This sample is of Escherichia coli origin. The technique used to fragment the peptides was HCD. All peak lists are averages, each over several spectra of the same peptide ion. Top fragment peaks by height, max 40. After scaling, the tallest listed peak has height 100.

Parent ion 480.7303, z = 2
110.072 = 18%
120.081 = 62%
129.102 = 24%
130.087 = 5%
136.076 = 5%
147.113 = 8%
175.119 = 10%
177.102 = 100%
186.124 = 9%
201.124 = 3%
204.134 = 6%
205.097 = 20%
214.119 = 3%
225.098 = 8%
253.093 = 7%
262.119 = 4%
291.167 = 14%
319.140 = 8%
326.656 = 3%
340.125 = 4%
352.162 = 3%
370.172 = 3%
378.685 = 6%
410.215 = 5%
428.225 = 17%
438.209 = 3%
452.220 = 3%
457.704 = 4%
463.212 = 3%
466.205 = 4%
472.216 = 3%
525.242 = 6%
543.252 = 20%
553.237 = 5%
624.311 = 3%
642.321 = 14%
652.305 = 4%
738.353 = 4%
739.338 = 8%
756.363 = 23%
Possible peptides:
* GFNVDHSGK	99%
Modified residues: none | Elemental formula: C41H61N13O14 | Share of listed intensity explained: 89% | Bonds covered: 8 of 8 | From protein: 6-phosphogluconolactonase (pgl, P52697) | Protein positions: 279-287 | Taxon: Escherichia coli | Order not fixed by the main ion series: none
Peak assignments:
110.072 = 18% (immonium H)
120.081 = 62% (immonium F)
129.102 = 24% (y1-H2O+)
130.087 = 5% (y1-NH3+)
136.076 = 5% (?)
147.113 = 8% (y1+)
175.119 = 10% (?)
177.102 = 100% (a2+)
186.124 = 9% (y2-H2O+)
201.124 = 3% (?)
204.134 = 6% (y2+)
205.097 = 20% (b2+)
214.119 = 3% (internal-NV)
225.098 = 8% (internal-HS)
253.093 = 7% (internal-DH)
262.119 = 4% (internal-FN)
291.167 = 14% (y3+)
319.140 = 8% (b3+)
326.656 = 3% (?)
340.125 = 4% (internal-DHS)
352.162 = 3% (internal-VDH)
370.172 = 3% (?)
378.685 = 6% (y7++)
410.215 = 5% (y4-H2O+)
428.225 = 17% (y4+)
438.209 = 3% (?)
452.220 = 3% (y8++)
457.704 = 4% (?)
463.212 = 3% (?)
466.205 = 4% (internal-NVDH)
472.216 = 3% (precursor-NH3++)
525.242 = 6% (y5-H2O+)
543.252 = 20% (y5+)
553.237 = 5% (?)
624.311 = 3% (y6-H2O+)
642.321 = 14% (y6+)
652.305 = 4% (?)
738.353 = 4% (y7-H2O+)
739.338 = 8% (?)
756.363 = 23% (y7+)